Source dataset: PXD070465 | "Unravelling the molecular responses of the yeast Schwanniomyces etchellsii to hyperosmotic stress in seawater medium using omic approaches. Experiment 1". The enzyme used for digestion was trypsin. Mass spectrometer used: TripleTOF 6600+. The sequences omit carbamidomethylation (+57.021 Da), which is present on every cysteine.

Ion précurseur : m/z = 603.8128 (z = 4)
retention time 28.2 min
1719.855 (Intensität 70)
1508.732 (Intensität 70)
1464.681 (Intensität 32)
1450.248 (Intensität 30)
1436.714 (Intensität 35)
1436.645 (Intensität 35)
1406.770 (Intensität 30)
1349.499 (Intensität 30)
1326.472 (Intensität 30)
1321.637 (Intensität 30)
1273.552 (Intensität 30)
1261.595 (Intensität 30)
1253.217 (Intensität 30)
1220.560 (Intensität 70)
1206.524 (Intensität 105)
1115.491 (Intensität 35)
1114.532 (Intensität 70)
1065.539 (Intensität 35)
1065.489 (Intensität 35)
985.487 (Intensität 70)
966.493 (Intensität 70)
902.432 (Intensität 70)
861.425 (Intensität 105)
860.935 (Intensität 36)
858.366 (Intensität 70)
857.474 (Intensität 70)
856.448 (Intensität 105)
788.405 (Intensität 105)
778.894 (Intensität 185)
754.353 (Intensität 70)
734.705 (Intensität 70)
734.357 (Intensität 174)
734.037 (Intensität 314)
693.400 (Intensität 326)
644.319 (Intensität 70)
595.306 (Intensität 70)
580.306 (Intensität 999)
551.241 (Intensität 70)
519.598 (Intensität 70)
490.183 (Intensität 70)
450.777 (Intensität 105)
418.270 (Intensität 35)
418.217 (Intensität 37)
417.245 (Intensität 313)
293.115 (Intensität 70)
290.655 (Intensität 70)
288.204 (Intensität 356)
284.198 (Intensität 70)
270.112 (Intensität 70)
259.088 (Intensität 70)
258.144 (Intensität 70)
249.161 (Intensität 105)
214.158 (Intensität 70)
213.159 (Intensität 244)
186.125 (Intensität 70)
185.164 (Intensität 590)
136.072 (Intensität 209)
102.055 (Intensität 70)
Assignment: LVADTEDKKNALEEYIYELR 0.99
Modified residues: none
Monoisotopic mass: 2411.2220 Da
Precursor error: +0.0 ppm
Explained intensity: 61%
Identified fragments:
- 288.204: y2
- 417.245: y3
- 580.306: y4
- 290.655: y4^2
- 693.400: y5
- 856.448: y6
- 985.487: y7
- 1114.532: y8
- 595.306: y14^3
- 734.037: y18^3
- 213.159: b2
- 284.198: b3
- 778.894: b14^2
- 519.598: b14^3
- 1719.855: b15
- 185.164: a2
- 293.115: internal EY
- 102.055: Imm-E